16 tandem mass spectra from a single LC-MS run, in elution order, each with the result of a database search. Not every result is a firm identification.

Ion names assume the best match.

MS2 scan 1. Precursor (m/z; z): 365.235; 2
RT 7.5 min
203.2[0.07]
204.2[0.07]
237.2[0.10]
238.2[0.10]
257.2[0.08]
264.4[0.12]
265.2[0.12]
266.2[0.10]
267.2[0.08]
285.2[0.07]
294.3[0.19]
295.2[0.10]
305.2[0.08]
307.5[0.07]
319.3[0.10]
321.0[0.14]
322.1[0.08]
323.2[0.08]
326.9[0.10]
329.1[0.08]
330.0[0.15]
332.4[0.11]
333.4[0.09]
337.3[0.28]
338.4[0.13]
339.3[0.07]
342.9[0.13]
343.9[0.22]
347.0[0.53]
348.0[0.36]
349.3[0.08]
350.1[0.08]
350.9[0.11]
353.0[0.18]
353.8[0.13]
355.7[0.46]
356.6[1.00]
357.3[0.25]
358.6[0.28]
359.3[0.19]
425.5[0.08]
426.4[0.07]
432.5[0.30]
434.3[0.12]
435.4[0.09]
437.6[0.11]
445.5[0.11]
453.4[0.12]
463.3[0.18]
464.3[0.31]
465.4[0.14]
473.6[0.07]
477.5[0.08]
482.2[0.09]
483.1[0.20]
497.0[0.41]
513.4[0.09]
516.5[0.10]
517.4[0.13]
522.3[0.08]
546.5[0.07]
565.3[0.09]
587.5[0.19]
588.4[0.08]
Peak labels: nothing assigned
Top hit: no confident match

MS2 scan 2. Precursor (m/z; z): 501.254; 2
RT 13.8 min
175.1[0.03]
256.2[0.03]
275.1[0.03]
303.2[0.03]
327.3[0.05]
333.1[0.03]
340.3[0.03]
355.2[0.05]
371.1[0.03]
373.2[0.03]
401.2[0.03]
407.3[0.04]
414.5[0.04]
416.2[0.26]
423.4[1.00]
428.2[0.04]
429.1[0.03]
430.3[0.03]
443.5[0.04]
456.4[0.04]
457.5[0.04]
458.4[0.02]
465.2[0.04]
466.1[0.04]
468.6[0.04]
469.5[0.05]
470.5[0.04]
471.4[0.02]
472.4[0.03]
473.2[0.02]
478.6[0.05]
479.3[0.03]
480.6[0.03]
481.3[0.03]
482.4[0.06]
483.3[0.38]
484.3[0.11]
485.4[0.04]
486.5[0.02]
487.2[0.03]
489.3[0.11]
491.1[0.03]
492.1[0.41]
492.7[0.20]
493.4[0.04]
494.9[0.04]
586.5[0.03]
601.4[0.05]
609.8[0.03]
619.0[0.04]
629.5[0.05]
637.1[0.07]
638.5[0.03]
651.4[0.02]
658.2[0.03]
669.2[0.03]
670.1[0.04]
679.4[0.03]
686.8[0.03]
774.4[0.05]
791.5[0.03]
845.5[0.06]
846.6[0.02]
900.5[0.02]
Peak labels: nothing assigned
Top hit: no peptide assigned

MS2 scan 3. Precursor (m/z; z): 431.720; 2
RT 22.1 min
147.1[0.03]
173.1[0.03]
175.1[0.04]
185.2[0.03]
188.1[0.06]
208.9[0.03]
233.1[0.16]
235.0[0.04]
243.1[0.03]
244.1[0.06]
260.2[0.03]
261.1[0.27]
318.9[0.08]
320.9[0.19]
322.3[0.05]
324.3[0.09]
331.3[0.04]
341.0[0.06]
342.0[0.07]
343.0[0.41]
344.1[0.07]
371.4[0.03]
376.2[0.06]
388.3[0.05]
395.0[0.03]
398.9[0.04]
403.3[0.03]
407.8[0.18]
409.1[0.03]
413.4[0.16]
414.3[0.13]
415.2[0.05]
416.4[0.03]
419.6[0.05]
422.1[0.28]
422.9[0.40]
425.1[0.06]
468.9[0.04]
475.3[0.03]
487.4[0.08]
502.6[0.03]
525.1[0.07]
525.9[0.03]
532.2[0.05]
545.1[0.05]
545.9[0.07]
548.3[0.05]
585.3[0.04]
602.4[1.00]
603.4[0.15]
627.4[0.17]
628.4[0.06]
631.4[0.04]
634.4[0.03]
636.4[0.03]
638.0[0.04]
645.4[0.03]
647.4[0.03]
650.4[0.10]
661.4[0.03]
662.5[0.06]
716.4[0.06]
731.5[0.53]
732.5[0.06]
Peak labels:
* 147.1 = y1 +K
* 260.2 = y2 +L
* 487.4 = y4 +LN
* 602.4 = y5 +D
* 731.5 = y6 +E
* 261.1 = b2 +ME
* 376.2 = b3 +D
* 716.4 = b6 +LNL
* 585.3 = b5-H2O
* 233.1 = a2
* 422.9 = precursor-H2O^2
* 603.4 = y5+i
* 732.5 = y6+i
Top hit: MEDLNLK
P(correct): 0.65
Also possible: none found

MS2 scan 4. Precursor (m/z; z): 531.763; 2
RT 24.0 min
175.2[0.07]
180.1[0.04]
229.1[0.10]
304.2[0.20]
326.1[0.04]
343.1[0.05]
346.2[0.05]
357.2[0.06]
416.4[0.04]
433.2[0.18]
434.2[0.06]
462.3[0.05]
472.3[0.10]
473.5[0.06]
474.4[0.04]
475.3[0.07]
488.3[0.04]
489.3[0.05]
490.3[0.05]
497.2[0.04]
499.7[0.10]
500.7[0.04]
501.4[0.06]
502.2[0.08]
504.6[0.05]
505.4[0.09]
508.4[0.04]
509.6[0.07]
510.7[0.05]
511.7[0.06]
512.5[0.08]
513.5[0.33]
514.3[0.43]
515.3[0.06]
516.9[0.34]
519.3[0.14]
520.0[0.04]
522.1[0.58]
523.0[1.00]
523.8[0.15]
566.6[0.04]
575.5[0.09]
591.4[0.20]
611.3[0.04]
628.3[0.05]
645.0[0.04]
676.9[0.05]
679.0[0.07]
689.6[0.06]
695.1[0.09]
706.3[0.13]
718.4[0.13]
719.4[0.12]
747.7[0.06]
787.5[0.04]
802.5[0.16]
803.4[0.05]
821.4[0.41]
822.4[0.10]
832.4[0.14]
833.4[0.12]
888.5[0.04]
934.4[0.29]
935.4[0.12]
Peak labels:
* 175.2 = y1 +R
* 304.2 = y2 +E
* 490.3 = y3 +W
* 591.4 = y4 +T
* 706.3 = y5 +D
* 821.4 = y6 +D
* 934.4 = y7 +I
* 357.2 = b3 +KID
* 472.3 = b4 +D
* 888.5 = b7 +TWE
* 523.0 = precursor-H2O^2
* 822.4 = y6+i
* 935.4 = y7+i
Top hit: KIDDTWER
P(correct): 0.98
Also possible: none found

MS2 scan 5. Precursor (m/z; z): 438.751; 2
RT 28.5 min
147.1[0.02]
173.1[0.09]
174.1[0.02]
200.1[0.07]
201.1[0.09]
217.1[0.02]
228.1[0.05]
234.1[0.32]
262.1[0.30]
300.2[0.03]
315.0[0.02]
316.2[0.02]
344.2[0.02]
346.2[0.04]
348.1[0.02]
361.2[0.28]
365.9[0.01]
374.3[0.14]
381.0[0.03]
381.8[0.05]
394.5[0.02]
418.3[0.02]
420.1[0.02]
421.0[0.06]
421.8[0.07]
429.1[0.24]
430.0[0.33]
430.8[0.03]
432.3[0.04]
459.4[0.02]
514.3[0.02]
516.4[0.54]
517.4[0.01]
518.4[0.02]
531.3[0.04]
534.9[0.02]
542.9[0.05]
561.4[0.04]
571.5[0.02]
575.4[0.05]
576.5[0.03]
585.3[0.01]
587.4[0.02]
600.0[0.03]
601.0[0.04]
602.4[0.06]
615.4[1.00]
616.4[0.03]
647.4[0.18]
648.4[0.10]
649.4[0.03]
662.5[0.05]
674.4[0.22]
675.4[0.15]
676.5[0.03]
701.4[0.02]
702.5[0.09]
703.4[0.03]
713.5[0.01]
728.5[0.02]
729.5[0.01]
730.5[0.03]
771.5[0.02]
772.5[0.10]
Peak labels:
* 346.2 = y3 +AQK
* 459.4 = y4 +L
* 516.4 = y5 +G
* 615.4 = y6 +V
* 381.8 = y7^2 +F
* 262.1 = b2 +NF
* 361.2 = b3 +V
* 418.3 = b4 +G
* 531.3 = b5 +L
* 602.4 = b6 +A
* 730.5 = b7 +Q
* 234.1 = a2
* 702.5 = a7
* 430.0 = precursor-H2O^2
* 517.4 = y5+i
* 616.4 = y6+i
Top hit: NFVGLAQK
P(correct): 0.98
Also possible: none found

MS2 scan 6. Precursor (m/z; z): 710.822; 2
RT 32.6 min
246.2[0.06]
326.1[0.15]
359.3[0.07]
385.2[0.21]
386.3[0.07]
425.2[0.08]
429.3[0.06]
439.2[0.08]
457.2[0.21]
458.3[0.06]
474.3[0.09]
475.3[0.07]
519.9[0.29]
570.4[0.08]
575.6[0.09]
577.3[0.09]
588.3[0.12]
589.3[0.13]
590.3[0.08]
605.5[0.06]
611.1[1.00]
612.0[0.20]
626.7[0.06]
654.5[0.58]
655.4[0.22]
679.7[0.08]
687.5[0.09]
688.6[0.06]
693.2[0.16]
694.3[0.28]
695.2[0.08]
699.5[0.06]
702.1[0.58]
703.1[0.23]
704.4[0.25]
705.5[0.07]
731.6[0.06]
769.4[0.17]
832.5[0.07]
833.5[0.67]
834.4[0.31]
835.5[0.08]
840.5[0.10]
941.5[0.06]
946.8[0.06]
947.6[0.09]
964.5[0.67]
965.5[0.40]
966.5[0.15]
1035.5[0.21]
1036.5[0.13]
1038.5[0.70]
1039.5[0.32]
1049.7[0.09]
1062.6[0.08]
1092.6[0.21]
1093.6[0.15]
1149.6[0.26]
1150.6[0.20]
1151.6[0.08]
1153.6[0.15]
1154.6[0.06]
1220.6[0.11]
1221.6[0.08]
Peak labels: nothing assigned
Top hit: none found

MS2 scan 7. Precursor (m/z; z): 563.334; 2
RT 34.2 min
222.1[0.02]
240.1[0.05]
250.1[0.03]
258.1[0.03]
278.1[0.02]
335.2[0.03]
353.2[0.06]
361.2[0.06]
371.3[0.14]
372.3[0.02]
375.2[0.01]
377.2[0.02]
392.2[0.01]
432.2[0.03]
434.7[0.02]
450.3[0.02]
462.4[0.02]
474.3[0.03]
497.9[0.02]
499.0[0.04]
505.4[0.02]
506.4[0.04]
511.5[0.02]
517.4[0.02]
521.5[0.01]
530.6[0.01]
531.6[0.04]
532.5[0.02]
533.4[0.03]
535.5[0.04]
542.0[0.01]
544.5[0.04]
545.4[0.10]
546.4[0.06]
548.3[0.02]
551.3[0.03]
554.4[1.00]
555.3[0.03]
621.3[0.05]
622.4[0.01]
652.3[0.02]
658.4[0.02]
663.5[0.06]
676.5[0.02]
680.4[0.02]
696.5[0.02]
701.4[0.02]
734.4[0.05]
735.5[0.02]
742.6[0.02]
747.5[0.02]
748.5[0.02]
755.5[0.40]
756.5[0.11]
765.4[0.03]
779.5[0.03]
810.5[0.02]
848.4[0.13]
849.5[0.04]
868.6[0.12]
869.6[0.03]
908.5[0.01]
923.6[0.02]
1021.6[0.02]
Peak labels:
* 361.2 = y3 +GER
* 432.2 = y4 +A
* 545.4 = y5 +L
* 658.4 = y6 +L
* 755.5 = y7 +P
* 868.6 = y8 +L
* 258.1 = b2 +EK
* 371.3 = b3 +L
* 765.4 = b7
* 240.1 = b2-H2O
* 353.2 = b3-H2O
* 450.3 = b4-H2O
* 747.5 = b7-H2O
* 923.6 = a9
* 554.4 = precursor-H2O^2
* 372.3 = b3+i
* 756.5 = y7+i
* 869.6 = y8+i
Top hit: EKLPLLAGER
P(correct): 0.98
Also possible: none found

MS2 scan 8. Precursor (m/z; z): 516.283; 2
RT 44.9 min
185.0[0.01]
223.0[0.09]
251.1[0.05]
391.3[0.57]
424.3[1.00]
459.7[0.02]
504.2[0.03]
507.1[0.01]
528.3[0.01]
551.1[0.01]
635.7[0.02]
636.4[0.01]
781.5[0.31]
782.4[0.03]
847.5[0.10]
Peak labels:
* 504.2 = y4
* 847.5 = y7 +PFV
* 424.3 = y7^2
* 528.3 = b5
Top hit: IAPFVPEMK
P(correct): 0.75
Also possible: none found

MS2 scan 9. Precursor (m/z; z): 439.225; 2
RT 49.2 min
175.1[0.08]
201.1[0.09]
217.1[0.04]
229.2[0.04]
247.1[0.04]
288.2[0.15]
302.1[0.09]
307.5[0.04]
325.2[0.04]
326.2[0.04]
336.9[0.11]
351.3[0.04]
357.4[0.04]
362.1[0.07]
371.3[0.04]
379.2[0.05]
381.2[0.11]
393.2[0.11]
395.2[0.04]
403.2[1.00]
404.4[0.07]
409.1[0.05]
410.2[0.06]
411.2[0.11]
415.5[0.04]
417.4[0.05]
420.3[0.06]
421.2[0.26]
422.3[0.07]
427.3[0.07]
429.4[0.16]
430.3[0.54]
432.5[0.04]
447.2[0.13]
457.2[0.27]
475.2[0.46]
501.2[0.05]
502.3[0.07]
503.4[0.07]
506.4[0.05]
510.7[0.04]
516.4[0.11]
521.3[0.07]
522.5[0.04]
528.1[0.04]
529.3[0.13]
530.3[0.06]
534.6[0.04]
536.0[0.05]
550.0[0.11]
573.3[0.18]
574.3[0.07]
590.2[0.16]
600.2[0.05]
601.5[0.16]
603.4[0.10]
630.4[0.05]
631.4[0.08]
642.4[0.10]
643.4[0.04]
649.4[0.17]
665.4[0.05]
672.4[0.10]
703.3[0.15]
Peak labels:
* 175.1 = y1 +R
* 288.2 = y2 +L
* 403.2 = y3 +D
* 516.4 = y4 +I
* 603.4 = y5 +S
* 302.1 = y5^2
* 362.1 = b3 +[-17.0265]-QYS
* 475.2 = b4 +I
* 590.2 = b5 +D
* 703.3 = b6 +L
* 457.2 = b4-H2O
* 247.1 = a2
* 447.2 = a4
* 430.3 = precursor-H2O^2
* 404.4 = y3+i
Top hit: [-17.0265]-QYSIDLR
P(correct): 0.65
Also possible: none found

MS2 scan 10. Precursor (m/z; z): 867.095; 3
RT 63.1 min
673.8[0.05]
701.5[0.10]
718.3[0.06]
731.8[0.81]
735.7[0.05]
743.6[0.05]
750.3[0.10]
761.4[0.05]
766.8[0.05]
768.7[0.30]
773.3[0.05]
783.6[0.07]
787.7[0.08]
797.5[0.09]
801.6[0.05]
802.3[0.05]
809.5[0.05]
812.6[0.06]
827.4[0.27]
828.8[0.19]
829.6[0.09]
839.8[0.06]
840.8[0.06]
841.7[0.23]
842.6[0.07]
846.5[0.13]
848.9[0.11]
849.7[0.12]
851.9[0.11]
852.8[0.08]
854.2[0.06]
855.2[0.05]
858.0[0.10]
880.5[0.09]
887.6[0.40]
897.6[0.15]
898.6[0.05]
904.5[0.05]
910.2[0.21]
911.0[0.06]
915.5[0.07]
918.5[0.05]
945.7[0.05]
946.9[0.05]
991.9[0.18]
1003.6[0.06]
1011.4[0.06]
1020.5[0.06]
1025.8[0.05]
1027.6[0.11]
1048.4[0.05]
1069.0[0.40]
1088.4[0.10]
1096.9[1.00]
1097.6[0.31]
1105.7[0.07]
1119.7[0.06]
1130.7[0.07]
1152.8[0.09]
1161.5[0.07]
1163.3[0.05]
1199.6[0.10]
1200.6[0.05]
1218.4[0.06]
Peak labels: nothing assigned
Top hit: no reliable match

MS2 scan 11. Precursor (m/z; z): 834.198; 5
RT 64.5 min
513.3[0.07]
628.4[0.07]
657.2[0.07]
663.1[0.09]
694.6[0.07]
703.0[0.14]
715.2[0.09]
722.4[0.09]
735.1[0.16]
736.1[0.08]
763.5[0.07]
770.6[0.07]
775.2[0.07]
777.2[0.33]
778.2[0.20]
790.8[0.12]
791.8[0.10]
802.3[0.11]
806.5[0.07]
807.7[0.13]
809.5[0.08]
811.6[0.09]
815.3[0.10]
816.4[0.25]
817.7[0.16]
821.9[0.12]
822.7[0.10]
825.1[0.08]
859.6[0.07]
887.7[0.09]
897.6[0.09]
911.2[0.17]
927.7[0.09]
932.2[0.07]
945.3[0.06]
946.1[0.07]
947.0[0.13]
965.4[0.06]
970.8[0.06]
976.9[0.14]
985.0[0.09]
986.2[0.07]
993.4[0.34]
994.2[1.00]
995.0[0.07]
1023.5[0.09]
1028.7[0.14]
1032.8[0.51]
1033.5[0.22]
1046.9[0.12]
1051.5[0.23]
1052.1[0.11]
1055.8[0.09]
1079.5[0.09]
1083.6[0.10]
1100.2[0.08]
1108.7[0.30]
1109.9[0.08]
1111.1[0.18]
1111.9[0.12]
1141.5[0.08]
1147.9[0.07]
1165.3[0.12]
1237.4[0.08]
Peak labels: nothing assigned
Top hit: unidentified

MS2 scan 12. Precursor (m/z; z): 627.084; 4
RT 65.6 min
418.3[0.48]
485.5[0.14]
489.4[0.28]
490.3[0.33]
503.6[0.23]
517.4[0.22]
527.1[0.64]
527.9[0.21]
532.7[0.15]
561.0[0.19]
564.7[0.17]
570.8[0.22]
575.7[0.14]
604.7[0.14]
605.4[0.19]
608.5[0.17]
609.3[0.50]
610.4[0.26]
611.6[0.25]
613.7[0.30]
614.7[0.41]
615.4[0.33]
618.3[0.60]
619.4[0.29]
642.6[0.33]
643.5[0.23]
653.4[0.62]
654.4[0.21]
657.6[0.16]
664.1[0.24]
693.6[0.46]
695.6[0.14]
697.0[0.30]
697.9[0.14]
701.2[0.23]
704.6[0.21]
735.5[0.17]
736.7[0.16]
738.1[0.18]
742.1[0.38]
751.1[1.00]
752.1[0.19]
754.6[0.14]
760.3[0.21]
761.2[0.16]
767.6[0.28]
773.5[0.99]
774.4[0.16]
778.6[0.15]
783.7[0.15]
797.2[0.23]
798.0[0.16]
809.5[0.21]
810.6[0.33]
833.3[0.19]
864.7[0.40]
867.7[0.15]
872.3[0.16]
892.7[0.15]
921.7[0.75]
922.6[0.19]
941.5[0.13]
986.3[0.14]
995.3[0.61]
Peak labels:
* 418.3 = y4
* 517.4 = y5 +V
* 693.6 = y13^2
* 751.1 = y14^2 +D
* 864.7 = y17^2 +GGL
* 773.5 = y22^3
* 778.6 = b7
* 503.6 = b10^2 +GGL
* 561.0 = b11^2 +D
* 872.3 = b17^2
* 921.7 = b18^2 +V
* 995.3 = b19^2 +F
* 697.0 = b20^3 +V
* 614.7 = y18^3 or b18^3
* 892.7 = b9 or y8
Top hit: STLLHILGGLDTPTHGEVFVDGAR
P(correct): 0.90
Also possible: none found

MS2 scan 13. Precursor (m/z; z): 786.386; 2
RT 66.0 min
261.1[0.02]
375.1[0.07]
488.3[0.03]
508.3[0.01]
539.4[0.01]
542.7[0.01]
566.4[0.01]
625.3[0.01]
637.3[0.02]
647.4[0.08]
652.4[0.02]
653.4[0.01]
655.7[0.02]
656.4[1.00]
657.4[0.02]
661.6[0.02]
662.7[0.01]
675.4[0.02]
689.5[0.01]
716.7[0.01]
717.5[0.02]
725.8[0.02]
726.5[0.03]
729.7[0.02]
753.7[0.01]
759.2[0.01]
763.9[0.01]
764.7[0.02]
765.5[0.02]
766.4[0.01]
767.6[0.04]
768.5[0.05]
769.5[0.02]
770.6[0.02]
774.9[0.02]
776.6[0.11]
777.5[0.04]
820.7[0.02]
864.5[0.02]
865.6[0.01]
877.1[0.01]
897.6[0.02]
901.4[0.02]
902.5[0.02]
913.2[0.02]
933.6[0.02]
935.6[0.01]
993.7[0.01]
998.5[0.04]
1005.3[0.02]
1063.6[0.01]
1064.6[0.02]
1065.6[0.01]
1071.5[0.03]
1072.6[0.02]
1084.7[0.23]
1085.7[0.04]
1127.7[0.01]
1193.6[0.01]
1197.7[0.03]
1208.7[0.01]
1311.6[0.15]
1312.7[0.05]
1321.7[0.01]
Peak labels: nothing assigned
Top hit: unidentified

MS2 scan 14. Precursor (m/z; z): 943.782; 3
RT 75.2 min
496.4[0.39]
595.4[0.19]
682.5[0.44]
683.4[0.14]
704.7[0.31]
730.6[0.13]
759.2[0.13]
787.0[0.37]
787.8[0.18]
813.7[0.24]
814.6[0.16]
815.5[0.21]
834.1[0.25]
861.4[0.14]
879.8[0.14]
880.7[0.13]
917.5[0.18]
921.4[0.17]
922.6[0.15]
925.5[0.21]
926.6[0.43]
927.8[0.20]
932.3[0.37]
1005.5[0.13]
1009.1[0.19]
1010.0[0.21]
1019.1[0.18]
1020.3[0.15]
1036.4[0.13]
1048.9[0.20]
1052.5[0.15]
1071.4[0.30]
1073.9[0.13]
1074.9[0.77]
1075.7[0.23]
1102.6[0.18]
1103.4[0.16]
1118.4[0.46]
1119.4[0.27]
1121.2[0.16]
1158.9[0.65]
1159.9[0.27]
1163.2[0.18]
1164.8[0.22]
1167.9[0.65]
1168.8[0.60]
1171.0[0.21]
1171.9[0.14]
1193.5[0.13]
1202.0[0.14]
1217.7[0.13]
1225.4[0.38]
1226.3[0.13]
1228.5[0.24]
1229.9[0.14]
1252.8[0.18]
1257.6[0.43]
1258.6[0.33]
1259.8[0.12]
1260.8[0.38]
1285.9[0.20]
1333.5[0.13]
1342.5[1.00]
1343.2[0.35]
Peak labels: nothing assigned
Top hit: unidentified

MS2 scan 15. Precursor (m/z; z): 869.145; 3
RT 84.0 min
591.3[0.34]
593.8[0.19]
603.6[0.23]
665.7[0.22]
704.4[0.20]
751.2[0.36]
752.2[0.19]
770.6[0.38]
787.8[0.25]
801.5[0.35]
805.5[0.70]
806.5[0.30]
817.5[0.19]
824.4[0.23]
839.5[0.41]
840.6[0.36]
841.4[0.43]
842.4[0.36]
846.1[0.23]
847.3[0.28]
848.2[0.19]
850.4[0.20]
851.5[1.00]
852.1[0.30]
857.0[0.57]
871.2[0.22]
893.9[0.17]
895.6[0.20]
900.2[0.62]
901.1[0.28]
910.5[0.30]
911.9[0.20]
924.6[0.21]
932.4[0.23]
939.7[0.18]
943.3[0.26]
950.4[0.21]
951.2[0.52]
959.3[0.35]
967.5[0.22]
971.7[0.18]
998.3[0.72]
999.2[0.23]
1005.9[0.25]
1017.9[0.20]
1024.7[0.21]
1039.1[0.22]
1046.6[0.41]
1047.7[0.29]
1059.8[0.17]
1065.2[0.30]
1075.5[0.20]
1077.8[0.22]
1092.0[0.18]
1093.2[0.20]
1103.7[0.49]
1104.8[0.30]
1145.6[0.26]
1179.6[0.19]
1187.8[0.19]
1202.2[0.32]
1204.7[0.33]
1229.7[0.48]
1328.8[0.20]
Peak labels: nothing assigned
Top hit: none found

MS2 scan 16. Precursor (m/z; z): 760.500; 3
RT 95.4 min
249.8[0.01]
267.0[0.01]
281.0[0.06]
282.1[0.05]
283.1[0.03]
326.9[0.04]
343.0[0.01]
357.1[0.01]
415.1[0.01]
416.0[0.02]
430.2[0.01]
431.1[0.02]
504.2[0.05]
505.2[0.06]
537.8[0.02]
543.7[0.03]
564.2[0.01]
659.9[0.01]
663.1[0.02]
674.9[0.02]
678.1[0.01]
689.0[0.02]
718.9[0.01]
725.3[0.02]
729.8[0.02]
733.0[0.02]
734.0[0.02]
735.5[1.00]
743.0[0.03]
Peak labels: nothing assigned
Top hit: no peptide assigned

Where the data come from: Cleavage enzyme: trypsin. Instrument = LTQ Orbitrap Velos; fragmentation = CID. The fragment scans are low resolution (about ±0.5 m/z).